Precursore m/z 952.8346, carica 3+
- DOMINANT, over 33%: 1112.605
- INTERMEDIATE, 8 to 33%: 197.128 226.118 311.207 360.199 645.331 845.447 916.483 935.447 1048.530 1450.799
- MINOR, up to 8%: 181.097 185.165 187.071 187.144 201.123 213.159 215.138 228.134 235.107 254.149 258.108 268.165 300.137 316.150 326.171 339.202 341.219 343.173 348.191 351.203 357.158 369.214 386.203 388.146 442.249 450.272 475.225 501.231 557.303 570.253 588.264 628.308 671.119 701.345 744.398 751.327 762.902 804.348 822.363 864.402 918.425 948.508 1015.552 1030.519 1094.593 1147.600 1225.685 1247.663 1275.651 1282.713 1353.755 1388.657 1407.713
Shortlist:
- LSGQDSLYAIVQMPAGIPVATVGIDNAR (near certain)
Formula: C125H206N34O40S
Theoretical neutral mass: 2855.4851 Da
Share of listed intensity explained: 87%
Bond coverage: 22 of 27
Protein match: N5-carboxyaminoimidazole ribonucleotide mutase (purE, Q8KFF6)
Measured neutral mass: 2855.482 Da
Order not shown by the fragments: L1-S2, G3-Q4, G23-I24, N26-R28
Labelled peaks:
- 185.165: int(IV-CO)
- 197.128: int(PV)
- 201.123: b2
- 213.159: int(IV)
- 226.118: int(PAG)
- 228.134: int(VQ)
- 235.107: int(YA)
- 268.165: int(GIP)
- 300.137: int(MPA)
- 316.150: int(DSL)
- 339.202: int(PAGI)
- 341.219: int(IVQ)
- 343.173: y3-NH3
- 348.191: int(LYA)
- 357.158: int(QMP)
- 360.199: y3
- 369.214: int(PVAT)
- 386.203: b4
- 388.146: int(SGQD)
- 475.225: y4
- 501.231: b5
- 570.253: b6-H2O
- 588.264: b6
- 628.308: y6-NH3
- 645.331: y6
- 701.345: b7
- 744.398: y7
- 845.447: y8
- 864.402: b8
- 916.483: y9
- 918.425: b9-NH3
- 935.447: b9
- 1015.552: y10
- 1030.519: b10-H2O
- 1048.530: b10
- 1094.593: y11-H2O
- 1112.605: y11
- 1147.600: b11
- 1225.685: y12
- 1247.663: a12
- 1275.651: b12
- 1282.713: y13
- 1353.755: y14
- 1450.799: y15

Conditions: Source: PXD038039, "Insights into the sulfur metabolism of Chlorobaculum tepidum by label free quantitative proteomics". This sample is of Chlorobaculum tepidum TLS origin. The sample: material: whole cell lysate; time: 20 hours post incubation. Proteins were digested with trypsin. Fragmentation used: HCD.